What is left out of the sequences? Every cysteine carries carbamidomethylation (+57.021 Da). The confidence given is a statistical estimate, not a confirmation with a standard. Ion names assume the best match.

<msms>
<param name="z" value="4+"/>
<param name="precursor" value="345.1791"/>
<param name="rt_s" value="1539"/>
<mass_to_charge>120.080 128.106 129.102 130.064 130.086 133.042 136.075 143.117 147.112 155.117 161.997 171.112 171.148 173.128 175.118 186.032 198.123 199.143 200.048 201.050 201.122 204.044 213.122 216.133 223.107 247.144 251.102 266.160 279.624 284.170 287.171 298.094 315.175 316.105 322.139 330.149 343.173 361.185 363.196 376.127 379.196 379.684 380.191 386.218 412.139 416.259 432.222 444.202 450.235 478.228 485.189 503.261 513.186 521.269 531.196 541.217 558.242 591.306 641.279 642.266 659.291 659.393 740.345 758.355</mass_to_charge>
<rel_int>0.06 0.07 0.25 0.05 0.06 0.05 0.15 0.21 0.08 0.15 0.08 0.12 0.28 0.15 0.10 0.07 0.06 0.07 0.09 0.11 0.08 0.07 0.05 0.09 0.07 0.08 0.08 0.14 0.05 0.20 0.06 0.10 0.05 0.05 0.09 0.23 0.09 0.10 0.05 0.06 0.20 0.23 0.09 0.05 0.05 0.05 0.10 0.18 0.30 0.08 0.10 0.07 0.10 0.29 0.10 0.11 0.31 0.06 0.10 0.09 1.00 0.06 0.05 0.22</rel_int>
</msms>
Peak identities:
m/z 659.291: y5
m/z 558.242: y4
m/z 450.235: b4
m/z 521.269: b5
m/z 171.148: internal VV-CO
m/z 129.102: y1-H2O
m/z 330.149: y5++
m/z 379.684: y6++
m/z 758.355: y6
m/z 143.117: internal AV-CO
m/z 379.196: b3
m/z 284.170: y2
m/z 444.202: y3
m/z 136.075: immonium Y
m/z 173.128: internal VT-CO
m/z 266.160: y2-H2O
m/z 171.112: internal AV
m/z 541.217: y4-NH3
m/z 513.186: internal TNCH
m/z 432.222: b4-H2O
m/z 361.185: b3-H2O
m/z 298.094: internal CH
m/z 641.279: y5-H2O
m/z 642.266: y5-NH3
m/z 322.139: internal SYA
m/z 216.133: b2
m/z 201.122: internal VT
m/z 147.112: y1
m/z 251.102: internal SY
m/z 199.143: internal VV
m/z 503.261: b5-H2O
m/z 223.107: internal SY-CO
m/z 198.123: b2-H2O
m/z 130.086: y1-NH3
m/z 376.127: internal TNC
m/z 740.345: y6-H2O
m/z 279.624: y4++
m/z 412.139: internal NCH
m/z 133.042: immonium C(cam)
Likeliest peptide: KSYAAVVTNCHK (confident)
Mods: only the fixed ones | Precursor error: +0.2 ppm | Matched intensity: 77% | Stretches of unproven order: K1-S2

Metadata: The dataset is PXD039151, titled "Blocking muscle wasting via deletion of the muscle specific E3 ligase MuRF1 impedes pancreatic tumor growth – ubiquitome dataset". Source organism: Mus musculus. Sample details: material: tibialis anterior muscle (pooled); extract: diGly (K-ε-GG) ubiquitin remnant peptide enrichment. The peptides result from digestion with trypsin. MS/MS on Orbitrap Fusion Lumos, fragmentation by HCD.